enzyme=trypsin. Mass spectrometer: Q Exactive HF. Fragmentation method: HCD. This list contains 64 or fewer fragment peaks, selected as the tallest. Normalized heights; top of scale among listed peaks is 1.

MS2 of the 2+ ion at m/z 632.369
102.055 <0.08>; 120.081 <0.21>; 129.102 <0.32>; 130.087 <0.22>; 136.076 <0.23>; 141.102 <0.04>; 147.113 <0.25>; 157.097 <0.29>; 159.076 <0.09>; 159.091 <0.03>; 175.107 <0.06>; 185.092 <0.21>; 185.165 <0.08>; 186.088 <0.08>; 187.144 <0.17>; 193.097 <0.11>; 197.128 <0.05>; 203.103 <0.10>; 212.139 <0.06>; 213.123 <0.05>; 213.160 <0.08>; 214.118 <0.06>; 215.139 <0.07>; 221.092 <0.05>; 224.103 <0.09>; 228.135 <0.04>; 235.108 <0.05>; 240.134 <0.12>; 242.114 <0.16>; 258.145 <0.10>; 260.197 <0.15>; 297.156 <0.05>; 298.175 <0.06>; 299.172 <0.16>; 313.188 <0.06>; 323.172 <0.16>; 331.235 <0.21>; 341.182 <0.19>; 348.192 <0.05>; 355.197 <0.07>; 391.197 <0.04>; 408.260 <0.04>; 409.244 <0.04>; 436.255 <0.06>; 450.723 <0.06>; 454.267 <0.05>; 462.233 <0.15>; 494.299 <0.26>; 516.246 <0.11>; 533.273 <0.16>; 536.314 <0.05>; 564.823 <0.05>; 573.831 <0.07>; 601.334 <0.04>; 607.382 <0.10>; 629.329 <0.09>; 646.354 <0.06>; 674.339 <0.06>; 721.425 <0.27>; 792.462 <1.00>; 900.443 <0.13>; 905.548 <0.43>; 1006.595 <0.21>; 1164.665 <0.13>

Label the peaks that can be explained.
147.11 (y1), 260.20 (y2), 331.24 (y3), 494.30 (y4), 607.38 (y5), 721.43 (y6), 792.46 (y7), 905.55 (y8), 1006.60 (y9), 1164.67 (y11), 157.10 (b2), 258.15 (b3), 130.09 (y1-NH3), 573.83 (y11-H2O 2+), 240.13 (b3-H2O), 341.18 (b4-H2O), 454.27 (b5-H2O), 129.10 (a2), 159.08 (internal-GT), 175.11 (internal-TT-CO), 185.09 (internal-TT-H2O), 186.09 (internal-AN), 187.14 (internal-TI-CO), 197.13 (internal-TI-H2O), 203.10 (internal-TT), 215.14 (internal-TI), 228.14 (internal-NI), 235.11 (internal-YA), 299.17 (internal-IAN), 348.19 (internal-IYA), 391.20 (internal-NIY), 462.23 (internal-ANIY), 136.08 (immonium Y)

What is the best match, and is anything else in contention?
VGTTIANIYAIK
Est. probability: 0.99
Other contenders: none

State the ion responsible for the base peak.
m/z 792.462, ion y7, the last 7 residues (ANIYAIK), charge 1+.

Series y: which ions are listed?
y1, y2, y3, y4, y5, y6, y7, y8, y9 and y11.

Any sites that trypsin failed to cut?
None present.